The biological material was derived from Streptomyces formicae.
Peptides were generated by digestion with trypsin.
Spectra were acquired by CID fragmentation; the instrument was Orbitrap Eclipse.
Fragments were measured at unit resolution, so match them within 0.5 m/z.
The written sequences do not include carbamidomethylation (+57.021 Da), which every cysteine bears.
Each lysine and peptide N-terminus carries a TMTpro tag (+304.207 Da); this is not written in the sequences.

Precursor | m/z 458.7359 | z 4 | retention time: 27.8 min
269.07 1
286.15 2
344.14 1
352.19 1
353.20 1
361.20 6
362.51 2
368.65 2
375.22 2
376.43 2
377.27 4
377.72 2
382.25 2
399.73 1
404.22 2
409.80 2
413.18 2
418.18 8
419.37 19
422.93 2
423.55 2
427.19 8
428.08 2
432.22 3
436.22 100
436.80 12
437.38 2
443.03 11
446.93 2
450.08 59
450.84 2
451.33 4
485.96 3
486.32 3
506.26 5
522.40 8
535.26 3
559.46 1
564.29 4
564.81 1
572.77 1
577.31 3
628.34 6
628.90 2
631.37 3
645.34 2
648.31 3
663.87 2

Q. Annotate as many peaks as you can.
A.
- y3 +TTR, 377.27
- y4 +E, 506.26
- y5 +A, 577.31
- y7²⁺ +EQ, 418.18
- b7²⁺, 564.29
- b8²⁺ +Q, 628.34
- b8³⁺, 419.37
- b9²⁺ +A, 663.87
- b9³⁺, 443.03

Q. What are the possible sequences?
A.
1. HREEAAEQAETTR (prob. 0.98)

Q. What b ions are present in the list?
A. b7, b8 and b9.

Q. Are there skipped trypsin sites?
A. Cleavage was missed after R2, for a total of 1.

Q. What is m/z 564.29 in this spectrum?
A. The ion b7²⁺ accounts for m/z 564.29: the first 7 residues (HREEAAE), charge 2+.